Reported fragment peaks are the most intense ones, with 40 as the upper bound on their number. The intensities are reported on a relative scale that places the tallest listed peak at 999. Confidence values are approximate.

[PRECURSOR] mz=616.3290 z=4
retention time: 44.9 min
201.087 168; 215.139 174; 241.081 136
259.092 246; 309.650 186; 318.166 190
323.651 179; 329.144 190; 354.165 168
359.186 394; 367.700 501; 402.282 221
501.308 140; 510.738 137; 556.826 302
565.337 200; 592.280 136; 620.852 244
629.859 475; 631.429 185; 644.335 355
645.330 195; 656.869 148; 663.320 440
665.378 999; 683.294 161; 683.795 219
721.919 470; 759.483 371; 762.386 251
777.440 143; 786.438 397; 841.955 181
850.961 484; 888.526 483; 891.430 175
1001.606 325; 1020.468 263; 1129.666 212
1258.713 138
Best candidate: [Gln->pyro-Glu]-QKHSQAVEELAEQLEQTKRVK (confidence 0.99)
Error: -2.3 ppm; Backbone bonds with an ion: 13 of 20; Taxon: Homo sapiens; Order taken from the database: Q1-Q5, T17-K18, R19-K21
Explained peaks: 201.087 = internal-AE; 241.081 = internal-EE-H2O; 259.092 = internal-EE; 323.651 = b6-NH3++; 329.144 = internal-AEQ; 359.186 = b3-H2O; 402.282 = y3; 501.308 = y8++; 510.738 = b9++; 556.826 = y9-NH3++; 565.337 = y9++; 592.280 = b5; 620.852 = y10-H2O++; 629.859 = y10++; 631.429 = y5; 656.869 = y11-NH3++; 663.320 = b6; 665.378 = y11++; 721.919 = y12++; 759.483 = y6; 762.386 = b7; 777.440 = y13-H2O++; 786.438 = y13++; 841.955 = y14-H2O++; 850.961 = y14++; 888.526 = y7; 891.430 = b8; 1001.606 = y8; 1020.468 = b9; 1129.666 = y9; 1258.713 = y10

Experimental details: organism=Homo sapiens. The sample: clinical group: rheumatoid arthritis; material: CD14+ monocytes; method: LC-MS/MS Q Exactive. The protease used was trypsin. Fragmentation = HCD.